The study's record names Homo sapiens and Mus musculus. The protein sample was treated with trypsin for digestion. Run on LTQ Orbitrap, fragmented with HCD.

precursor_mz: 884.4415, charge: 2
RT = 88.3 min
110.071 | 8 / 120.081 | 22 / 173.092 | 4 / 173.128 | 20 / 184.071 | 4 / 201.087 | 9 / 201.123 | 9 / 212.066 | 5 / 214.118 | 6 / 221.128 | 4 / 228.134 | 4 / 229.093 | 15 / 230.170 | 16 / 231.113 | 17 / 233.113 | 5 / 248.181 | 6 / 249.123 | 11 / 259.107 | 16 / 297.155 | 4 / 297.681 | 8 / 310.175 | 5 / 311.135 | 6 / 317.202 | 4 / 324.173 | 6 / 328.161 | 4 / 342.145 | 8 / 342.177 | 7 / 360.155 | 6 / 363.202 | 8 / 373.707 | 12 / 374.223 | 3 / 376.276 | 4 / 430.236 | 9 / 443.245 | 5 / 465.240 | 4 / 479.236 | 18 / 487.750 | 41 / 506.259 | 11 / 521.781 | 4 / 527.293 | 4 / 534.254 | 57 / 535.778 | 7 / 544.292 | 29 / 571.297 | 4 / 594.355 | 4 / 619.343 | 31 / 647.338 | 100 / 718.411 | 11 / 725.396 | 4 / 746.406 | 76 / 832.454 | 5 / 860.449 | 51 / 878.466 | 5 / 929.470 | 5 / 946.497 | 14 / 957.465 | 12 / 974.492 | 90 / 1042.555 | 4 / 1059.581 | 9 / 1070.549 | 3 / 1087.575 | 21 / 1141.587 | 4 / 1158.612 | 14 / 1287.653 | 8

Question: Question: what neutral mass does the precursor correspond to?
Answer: With 1.00728 as the proton mass, (m/z − 1.00728) × 2 = 1766.868 Da.

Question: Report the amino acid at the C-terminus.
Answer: That is aspartate (D).

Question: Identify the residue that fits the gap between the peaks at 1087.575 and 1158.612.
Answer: The gap equals 71.037 and corresponds to alanine (A), which has a residue mass of 71.037.

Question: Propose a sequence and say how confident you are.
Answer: [TMT6plex]-SGC[Carbamidomethyl]IVNNLAEFTVD (almost certain, 99%)

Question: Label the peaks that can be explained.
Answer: 233.113 -> y2 | 317.202 -> b1 | 374.223 -> b2 | 534.254 -> b3 | 647.338 -> b4 | 746.406 -> b5 | 860.449 -> b6 | 974.492 -> b7 | 1087.575 -> b8 | 1158.612 -> b9 | 1287.653 -> b10 | 957.465 -> b7-NH3 | 1070.549 -> b8-NH3 | 1141.587 -> b9-NH3 | 506.259 -> a3 | 619.343 -> a4 | 718.411 -> a5 | 832.454 -> a6 | 946.497 -> a7 | 1059.581 -> a8 | 173.092 -> int AE-CO | 173.128 -> int TV-CO | 201.087 -> int AE | 201.123 -> int TV | 214.118 -> int VN | 221.128 -> int FT-CO | 228.134 -> int NL | 229.093 -> int NN | 231.113 -> int FT-H2O | 249.123 -> int FT | 328.161 -> int VNN | 342.177 -> int NNL | 120.081 -> immonium F | 230.170 -> intact tag

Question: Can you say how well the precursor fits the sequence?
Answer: Calculated m/z 884.4429 implies an error of -1.6 ppm.